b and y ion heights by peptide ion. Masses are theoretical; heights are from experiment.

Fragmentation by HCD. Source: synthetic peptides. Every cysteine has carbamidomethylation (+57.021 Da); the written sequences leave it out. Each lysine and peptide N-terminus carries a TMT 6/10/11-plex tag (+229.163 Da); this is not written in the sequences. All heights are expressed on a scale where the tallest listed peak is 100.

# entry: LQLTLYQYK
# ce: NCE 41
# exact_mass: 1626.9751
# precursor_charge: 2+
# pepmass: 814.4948
#M/Z | rel_int (%) | annotation
343.254 | 74 | b1
376.276 | 41 | y1
471.313 | 100 | b2
539.339 | 37 | y2
584.397 | 43 | b3
685.445 | 59 | b4
798.529 | 27 | b5
830.461 | 23 | y4
943.545 | 9 | y5
961.592 | 13 | b6
1044.593 | 9 | y6
1089.651 | 6 | b7
1157.677 | 4 | y7
1252.714 | 1 | b8
1285.735 | 2 | y8

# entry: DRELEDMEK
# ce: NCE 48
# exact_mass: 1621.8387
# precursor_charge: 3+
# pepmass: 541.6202
#M/Z | rel_int (%) | annotation
251.153 | 38 | b2^2+
315.674 | 20 | b3^2+
345.197 | 38 | b1
372.216 | 5 | b4^2+
376.276 | 75 | y1
436.737 | 31 | b5^2+
494.251 | 100 | b6^2+
501.298 | 9 | b2
505.318 | 44 | y2
559.771 | 4 | b7^2+
630.341 | 6 | b3
636.359 | 40 | y3
639.832 | 4 | y8^2+
751.386 | 15 | y4
872.468 | 7 | b5
880.428 | 6 | y5
987.494 | 20 | b6
993.512 | 3 | y6

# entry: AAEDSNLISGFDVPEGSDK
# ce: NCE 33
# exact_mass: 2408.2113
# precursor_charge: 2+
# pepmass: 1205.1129
#M/Z | rel_int (%) | annotation
301.207 | 21 | b1
372.244 | 15 | b2
376.276 | 76 | y1
491.303 | 9 | y2
501.287 | 18 | b3
578.335 | 7 | y3
616.314 | 56 | b4
635.356 | 30 | y4
703.346 | 14 | b5
764.399 | 5 | y5
817.389 | 53 | b6
861.452 | 100 | y6
930.473 | 52 | b7
960.520 | 33 | y7
1043.557 | 31 | b8
1075.547 | 8 | y8
1130.589 | 10 | b9
1187.611 | 8 | b10
1222.615 | 3 | y9
1279.637 | 9 | y10
1334.679 | 4 | b11
1366.669 | 17 | y11
1449.706 | 24 | b12
1479.753 | 5 | y12
1548.774 | 8 | b13
1592.837 | 2 | y13
1793.912 | 2 | y15

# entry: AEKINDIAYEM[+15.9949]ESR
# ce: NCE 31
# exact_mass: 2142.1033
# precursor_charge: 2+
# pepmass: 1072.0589
#M/Z | rel_int (%) | annotation
175.119 | 15 | y1
262.151 | 31 | y2
301.207 | 8 | b1
391.194 | 4 | y3
430.250 | 13 | b2
538.229 | 11 | y4
621.877 | 2 | b7^2+
657.395 | 6 | b8^2+
667.272 | 3 | y5
738.927 | 3 | b9^2+
787.508 | 17 | b3
803.448 | 12 | b10^2+
830.335 | 3 | y6
857.438 | 15 | y12^2+
876.966 | 2 | b11^2+
900.592 | 13 | b4
901.372 | 6 | y7
921.959 | 7 | y13^2+
941.487 | 5 | b12^2+
985.003 | 5 | b13^2+
1014.456 | 48 | y8
1014.635 | 5 | b5
1129.662 | 100 | b6
1242.746 | 10 | b7
1313.783 | 10 | b8
1356.610 | 4 | y11
1476.846 | 6 | b9
1605.889 | 11 | b10
1968.999 | 2 | b13

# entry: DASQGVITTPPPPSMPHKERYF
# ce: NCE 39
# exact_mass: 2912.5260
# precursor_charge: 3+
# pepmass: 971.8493
#M/Z | rel_int (%) | annotation
345.197 | 20 | b1
416.234 | 13 | b2
485.251 | 10 | y3
503.266 | 14 | b3
603.335 | 10 | y7^2+
614.293 | 2 | y4
631.325 | 20 | b4
688.346 | 100 | b5
712.371 | 2 | y9^2+
760.898 | 10 | y10^2+
787.415 | 73 | b6
809.424 | 24 | y11^2+
857.950 | 10 | y12^2+
900.499 | 18 | b7
906.477 | 5 | y13^2+
1001.547 | 7 | b8
1102.594 | 4 | b9
1205.663 | 10 | y7
1423.735 | 3 | y9
1520.788 | 11 | y10
1617.841 | 14 | y11
1714.894 | 5 | y12
1811.946 | 4 | y13

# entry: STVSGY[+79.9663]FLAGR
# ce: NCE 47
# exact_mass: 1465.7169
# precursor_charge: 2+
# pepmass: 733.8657
#M/Z | rel_int (%) | annotation
175.119 | 100 | y1
232.140 | 33 | y2
303.178 | 26 | y3
317.202 | 44 | b1
416.262 | 8 | y4
418.250 | 35 | b2
517.318 | 26 | b3
563.330 | 7 | y5
604.350 | 18 | b4
661.372 | 56 | b5
904.401 | 25 | b6
950.413 | 6 | y8
1051.470 | 4 | b7

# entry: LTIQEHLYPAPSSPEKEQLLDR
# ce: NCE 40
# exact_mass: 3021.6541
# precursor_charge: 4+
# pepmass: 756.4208
#M/Z | rel_int (%) | annotation
175.119 | 28 | y1
290.146 | 1 | y2
343.254 | 11 | b1
403.230 | 1 | y3
444.302 | 16 | b2
476.277 | 57 | b6^2+
516.314 | 2 | y4
532.819 | 7 | b7^2+
557.386 | 20 | b3
565.840 | 5 | y7^2+
614.350 | 4 | b8^2+
644.373 | 6 | y5
678.888 | 10 | y9^2+
685.445 | 34 | b4
698.395 | 1 | b10^2+
722.404 | 8 | y10^2+
765.920 | 6 | y11^2+
773.415 | 3 | y6
814.487 | 100 | b5
849.965 | 11 | y13^2+
898.491 | 16 | y14^2+
951.546 | 7 | b6
980.023 | 3 | y15^2+
1064.630 | 2 | b7
1130.673 | 2 | y7
1356.768 | 8 | y9
1443.800 | 1 | y10
1530.833 | 2 | y11
1627.885 | 4 | y12

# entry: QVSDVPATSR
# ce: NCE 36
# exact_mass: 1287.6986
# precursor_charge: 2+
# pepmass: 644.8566
#M/Z | rel_int (%) | annotation
175.119 | 26 | y1
262.151 | 4 | y2
358.229 | 34 | b1
363.199 | 2 | y3
457.297 | 12 | b2
531.289 | 21 | y5
544.329 | 6 | b3
630.357 | 99 | y6
659.356 | 100 | b4
745.384 | 5 | y7
758.425 | 55 | b5
832.416 | 21 | y8
855.477 | 3 | b6
926.514 | 11 | b7
931.484 | 30 | y9
1027.562 | 3 | b8

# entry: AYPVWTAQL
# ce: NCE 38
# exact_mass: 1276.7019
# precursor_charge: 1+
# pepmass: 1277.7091
#M/Z | rel_int (%) | annotation
301.207 | 88 | b1
464.271 | 100 | b2
561.323 | 22 | b3
660.392 | 31 | b4
846.471 | 8 | b5
947.519 | 5 | b6
1018.556 | 2 | b7

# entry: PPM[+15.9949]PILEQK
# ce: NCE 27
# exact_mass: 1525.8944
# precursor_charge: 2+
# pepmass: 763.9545
#M/Z | rel_int (%) | annotation
376.276 | 50 | y1
504.334 | 100 | y2
571.311 | 50 | b3
956.598 | 50 | y6

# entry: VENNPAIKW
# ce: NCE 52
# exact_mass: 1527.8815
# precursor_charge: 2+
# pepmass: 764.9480
#M/Z | rel_int (%) | annotation
205.097 | 3 | y1
329.239 | 98 | b1
458.281 | 100 | b2
562.355 | 30 | y2
572.324 | 78 | b3
675.439 | 7 | y3
686.367 | 84 | b4
783.420 | 23 | b5
843.529 | 6 | y5
854.457 | 10 | b6

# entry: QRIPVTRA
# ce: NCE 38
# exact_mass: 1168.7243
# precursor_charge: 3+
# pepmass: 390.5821
#M/Z | rel_int (%) | annotation
246.156 | 4 | y2
257.669 | 79 | b2^2+
272.166 | 11 | y5^2+
314.211 | 13 | b3^2+
347.204 | 19 | y3
358.229 | 40 | b1
362.737 | 9 | b4^2+
406.759 | 4 | y7^2+
412.271 | 17 | b5^2+
446.272 | 27 | y4
462.795 | 9 | b6^2+
514.330 | 4 | b2
543.325 | 100 | y5
656.409 | 13 | y6